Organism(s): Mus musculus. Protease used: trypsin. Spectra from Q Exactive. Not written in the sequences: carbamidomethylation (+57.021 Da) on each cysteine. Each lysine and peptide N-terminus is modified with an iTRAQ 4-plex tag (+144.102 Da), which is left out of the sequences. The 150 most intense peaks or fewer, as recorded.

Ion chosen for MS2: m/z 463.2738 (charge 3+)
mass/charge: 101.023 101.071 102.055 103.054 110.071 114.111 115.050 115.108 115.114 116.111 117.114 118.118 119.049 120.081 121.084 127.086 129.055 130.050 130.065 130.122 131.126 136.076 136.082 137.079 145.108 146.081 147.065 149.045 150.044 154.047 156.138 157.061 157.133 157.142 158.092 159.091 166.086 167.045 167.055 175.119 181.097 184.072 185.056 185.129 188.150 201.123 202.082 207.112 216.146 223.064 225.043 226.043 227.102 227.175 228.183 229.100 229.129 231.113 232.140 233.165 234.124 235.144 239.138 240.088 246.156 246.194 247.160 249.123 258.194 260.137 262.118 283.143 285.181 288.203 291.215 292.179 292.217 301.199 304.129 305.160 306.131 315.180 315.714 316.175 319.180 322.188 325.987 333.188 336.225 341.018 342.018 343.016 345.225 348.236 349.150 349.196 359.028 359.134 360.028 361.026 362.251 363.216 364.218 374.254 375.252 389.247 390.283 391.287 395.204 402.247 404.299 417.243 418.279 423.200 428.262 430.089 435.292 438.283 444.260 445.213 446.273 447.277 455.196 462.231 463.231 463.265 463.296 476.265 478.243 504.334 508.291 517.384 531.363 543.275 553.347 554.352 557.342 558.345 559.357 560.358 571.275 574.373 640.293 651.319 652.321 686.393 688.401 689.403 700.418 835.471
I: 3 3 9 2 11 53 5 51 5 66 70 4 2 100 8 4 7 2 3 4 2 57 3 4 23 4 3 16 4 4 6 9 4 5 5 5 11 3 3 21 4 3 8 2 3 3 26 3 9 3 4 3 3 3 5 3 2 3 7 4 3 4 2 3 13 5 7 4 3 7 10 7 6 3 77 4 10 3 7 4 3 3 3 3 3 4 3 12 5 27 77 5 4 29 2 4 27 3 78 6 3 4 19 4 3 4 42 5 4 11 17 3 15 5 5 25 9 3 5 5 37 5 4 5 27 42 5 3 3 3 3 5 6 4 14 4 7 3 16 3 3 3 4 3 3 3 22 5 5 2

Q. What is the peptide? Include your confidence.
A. STLLEFYVK (0.99)

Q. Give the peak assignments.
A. 291.215 is y1 | 390.283 is y2 | 553.347 is y3 | 700.418 is y4 | 232.140 is b1 | 333.188 is b2 | 446.273 is b3 | 559.357 is b4 | 688.401 is b5 | 835.471 is b6 | 315.180 is b2-H2O | 428.262 is b3-H2O | 418.279 is a3 | 531.363 is a4 | 102.055 is imm. E | 120.081 is imm. F | 136.076 is imm. Y | 145.108 is tag ion | 114.111 is reporter | 115.108 is reporter | 115.114 is reporter | 116.111 is reporter | 117.114 is reporter | 118.118 is reporter isotope | 121.084 is imm. F isotope | 137.079 is imm. Y isotope | 292.217 is y1 isotope | 391.287 is y2 isotope | 447.277 is b3 isotope | 554.352 is y3 isotope | 560.358 is b4 isotope | 689.403 is b5 isotope

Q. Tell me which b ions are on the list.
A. b1, b2, b3, b4, b5 and b6.

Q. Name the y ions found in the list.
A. y1, y2, y3 and y4.

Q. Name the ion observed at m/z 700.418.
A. Ion: y4. m/z: 700.418. Corresponds to the last 4 residues (FYVK), charge 1+.

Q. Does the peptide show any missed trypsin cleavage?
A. None.